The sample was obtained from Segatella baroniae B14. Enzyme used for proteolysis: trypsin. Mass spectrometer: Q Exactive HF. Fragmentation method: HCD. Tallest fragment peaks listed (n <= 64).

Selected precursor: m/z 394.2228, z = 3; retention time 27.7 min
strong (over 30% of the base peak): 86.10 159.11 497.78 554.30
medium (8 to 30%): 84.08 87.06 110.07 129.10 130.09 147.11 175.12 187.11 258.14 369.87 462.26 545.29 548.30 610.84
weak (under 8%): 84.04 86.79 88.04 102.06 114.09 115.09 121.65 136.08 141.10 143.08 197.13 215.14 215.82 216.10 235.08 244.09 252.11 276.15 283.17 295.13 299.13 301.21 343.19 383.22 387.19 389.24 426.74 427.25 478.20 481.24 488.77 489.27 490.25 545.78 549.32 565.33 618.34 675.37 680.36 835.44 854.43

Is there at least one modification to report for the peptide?
No, there is none to report.

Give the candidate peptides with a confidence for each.
SVAASSLPHRR (very strong)

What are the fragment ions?
86.10 is immonium L/I; 110.07 is immonium H; 115.09 is internal AA-28; 143.08 is internal AA; 159.11 is a2; 175.12 is y1; 187.11 is b2; 258.14 is b3; 283.17 is y4(2+); 383.22 is y6(2+); 426.74 is y7(2+); 427.25 is y7(2+) iso1; 462.26 is y8(2+); 488.77 is y9-18(2+); 489.27 is y9-17(2+); 497.78 is y9(2+); 548.30 is y4-17; 565.33 is y4

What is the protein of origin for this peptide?
Endoglucanase 1 (PBR_1254, D8DTK3), residues 407 to 417.

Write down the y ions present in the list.
y1, y4, y6, y7, y8 and y9.

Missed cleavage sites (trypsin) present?
Yes, 1: after R10.